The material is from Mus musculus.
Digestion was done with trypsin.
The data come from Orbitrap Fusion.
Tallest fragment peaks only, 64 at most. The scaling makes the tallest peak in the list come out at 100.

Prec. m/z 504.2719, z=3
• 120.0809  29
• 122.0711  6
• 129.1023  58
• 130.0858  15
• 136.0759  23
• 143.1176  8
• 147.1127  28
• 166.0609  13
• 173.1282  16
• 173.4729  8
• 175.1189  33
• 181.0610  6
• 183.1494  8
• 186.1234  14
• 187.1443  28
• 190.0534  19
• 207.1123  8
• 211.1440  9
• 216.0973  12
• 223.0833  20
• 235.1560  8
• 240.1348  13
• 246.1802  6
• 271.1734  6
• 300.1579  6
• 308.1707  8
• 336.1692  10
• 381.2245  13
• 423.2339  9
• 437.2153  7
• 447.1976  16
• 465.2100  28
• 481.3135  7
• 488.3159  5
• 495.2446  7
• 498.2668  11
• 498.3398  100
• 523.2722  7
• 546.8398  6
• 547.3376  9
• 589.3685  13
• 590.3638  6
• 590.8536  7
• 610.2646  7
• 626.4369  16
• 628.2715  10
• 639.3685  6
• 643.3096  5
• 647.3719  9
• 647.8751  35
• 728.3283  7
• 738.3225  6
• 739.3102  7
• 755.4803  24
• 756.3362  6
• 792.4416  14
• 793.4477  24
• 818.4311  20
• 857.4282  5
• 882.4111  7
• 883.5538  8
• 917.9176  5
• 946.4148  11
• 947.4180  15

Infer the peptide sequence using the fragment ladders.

Converting the precursor at m/z 504.2719 (3+) to neutral mass gives 1509.794 Da.

y ions, from the C-terminus, starting at water plus a proton (19.018):
y1 175.1189: +156.1011 = R
y(n) 498.3398: +323.2209 = a stretch that the mass alone does not identify
y(n) 626.4369: +128.0971 = K
y(n) 755.4803: +129.0434 = E
Gap from the last y ion to MH+: 755.32 = a stretch that the mass alone does not identify

From a start of one proton (1.007), the b ions read from the N-terminal end:
b1 166.0609: +165.0536 = H with the terminal +27.99
b2 223.0833: +57.0224 = G
b3 336.1692: +113.0859 = L/I
b4 465.2100: +129.0408 = E
b5 628.2715: +163.0615 = Y
b6 756.3362: +128.0647 = Q

Together the steps give [Formyl]-HGLEYQEK<gap 323.2209>R, with each open stretch written as its mass. L stands for leucine or isoleucine, which have the same mass.

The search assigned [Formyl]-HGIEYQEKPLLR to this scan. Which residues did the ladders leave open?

PLL accounts for the 323.2209 gap (calc. 323.221).
Peptide mass: 1509.794 Da (calculated).

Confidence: 85%
Labelled peaks:
ion	m/z
immonium Y	136.0759
b1+	166.0609
y1+	175.1189
b2+	223.0833
y2-NH3+	271.1734
int(GIE)	300.1579
a3+	308.1707
b3+	336.1692
a4+	437.2153
b4-H2O+	447.1976
b4+	465.2100
y4-NH3+	481.3135
prec-H2O+++	498.2668
y4+	498.3398
b5-H2O+	610.2646
y5+	626.4369
b5+	628.2715
b6-H2O+	738.3225
b6-NH3+	739.3102
y6+	755.4803
b6+	756.3362